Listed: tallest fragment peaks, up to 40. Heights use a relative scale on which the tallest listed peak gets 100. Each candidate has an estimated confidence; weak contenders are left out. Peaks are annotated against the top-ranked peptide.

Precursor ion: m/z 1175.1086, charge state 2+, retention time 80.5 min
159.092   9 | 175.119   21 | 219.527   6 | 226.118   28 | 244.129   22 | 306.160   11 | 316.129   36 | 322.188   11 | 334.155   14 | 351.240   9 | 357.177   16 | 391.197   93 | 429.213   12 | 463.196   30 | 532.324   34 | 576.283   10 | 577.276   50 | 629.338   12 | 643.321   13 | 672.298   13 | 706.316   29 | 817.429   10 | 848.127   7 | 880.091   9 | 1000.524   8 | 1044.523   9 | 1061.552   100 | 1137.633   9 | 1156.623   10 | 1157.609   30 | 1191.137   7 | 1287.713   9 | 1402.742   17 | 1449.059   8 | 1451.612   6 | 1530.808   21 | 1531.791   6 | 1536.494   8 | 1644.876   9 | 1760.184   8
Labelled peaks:
y1 +R	175.119
y2 +F	322.188
y4 +PI	532.324
y7 +GNN	817.429
y9 +PF	1061.552
y11 +II	1287.713
y12 +D	1402.742
y13 +Q	1530.808
b2 +[+43.0058]-SI	244.129
b3 +F	391.197
b4 +W	577.276
b5 +E	706.316
y5-NH3	629.338
y9-NH3	1044.523
y10-NH3	1157.609
b2-H2O	226.118
int. FW-CO	306.160
int. WE	316.129
int. FW	334.155
int. LQD	357.177
int. WEL	429.213
int. FWE	463.196
int. IFWE	576.283
immonium W	159.092
Candidate: [+43.0058]-SIFWELQDIIPFGNNPIFR 0.99
PTMs: carbamylation on the N-terminus; Elemental formula: C112H161N27O29; Explained intensity: 82%; Protein's organism: Homo sapiens; Observed mass: 2348.203 Da

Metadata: The biological source of the sample is Homo sapiens. Recorded for this sample: clinical group: histologically normal; time: fetal; material: testis; extract: basic reversed-phase peptide fractionation; method: basic reversed-phase fractionation, LTQ Orbitrap Elite; fraction: 03. Proteins were cut into peptides with trypsin. For these spectra the fragmentation method was HCD.